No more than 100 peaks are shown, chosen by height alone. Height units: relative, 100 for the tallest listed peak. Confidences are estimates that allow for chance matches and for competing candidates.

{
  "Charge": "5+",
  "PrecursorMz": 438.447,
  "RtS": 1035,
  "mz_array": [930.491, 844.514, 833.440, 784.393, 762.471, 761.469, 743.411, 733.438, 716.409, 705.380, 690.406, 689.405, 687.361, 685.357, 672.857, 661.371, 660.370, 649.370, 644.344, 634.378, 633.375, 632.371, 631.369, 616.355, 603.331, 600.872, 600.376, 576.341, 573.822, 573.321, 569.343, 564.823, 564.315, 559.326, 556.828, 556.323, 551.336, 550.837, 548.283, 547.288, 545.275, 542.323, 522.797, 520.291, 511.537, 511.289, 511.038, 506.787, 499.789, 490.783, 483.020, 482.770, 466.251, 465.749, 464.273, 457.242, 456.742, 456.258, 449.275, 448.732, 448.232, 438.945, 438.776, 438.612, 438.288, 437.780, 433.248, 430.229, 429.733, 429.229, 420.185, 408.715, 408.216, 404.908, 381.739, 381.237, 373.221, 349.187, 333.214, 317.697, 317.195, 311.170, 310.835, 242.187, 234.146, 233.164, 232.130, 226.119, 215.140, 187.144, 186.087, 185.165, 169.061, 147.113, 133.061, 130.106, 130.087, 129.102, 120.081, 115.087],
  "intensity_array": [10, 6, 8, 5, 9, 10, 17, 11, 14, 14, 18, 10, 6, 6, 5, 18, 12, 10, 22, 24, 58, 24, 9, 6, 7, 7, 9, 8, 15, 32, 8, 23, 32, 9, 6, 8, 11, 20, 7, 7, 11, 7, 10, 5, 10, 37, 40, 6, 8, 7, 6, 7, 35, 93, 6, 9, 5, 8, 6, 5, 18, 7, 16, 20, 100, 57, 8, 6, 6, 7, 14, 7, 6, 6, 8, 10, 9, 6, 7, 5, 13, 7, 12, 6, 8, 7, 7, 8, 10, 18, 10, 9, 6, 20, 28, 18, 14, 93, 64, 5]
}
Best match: FLRGELKAETIPQEKDVSK (high)
PTMs: none
Explained intensity: 36%
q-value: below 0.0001
Protein: Pyruvate carboxylase subunit B (pycB, Q6M0D1)
Location: 439-457
Order not fixed by the main ion series: F1-E5, A8-E9, K15-D16
Fragment ions: 120.081 Imm-F, 129.102 y1-H2O, 130.087 y1-NH3, 130.106 y1-H2O isotope, 147.113 y1, 233.164 a2, 234.146 y2, 310.835 y8+++, 311.170 y8+++ isotope, 333.214 y3, 408.216 y7-H2O++, 430.229 y4-H2O, 456.258 LRGE internal, 456.742 y8-H2O++, 465.749 y8++, 466.251 y8++ isotope, 522.797 b9++, 564.315 b10-H2O++, 573.321 b10++, 573.822 b10++ isotope, 576.341 y5, 603.331 b5, 672.857 y12++, 705.380 y6, 716.409 b6, 833.440 y7, 930.491 y8

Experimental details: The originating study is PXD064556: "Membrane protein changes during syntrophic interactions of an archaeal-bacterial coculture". Organisms in this study: Nitratidesulfovibrio vulgaris str. Hildenborough and Methanococcus maripaludis S2. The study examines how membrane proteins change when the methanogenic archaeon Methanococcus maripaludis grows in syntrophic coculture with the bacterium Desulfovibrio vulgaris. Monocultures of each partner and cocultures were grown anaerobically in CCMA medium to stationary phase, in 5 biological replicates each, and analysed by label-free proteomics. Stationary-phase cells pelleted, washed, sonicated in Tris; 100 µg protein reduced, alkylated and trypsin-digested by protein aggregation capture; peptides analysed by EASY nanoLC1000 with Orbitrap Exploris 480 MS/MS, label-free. Digest: trypsin. Fragmentation: HCD; instrument: Orbitrap Exploris 480.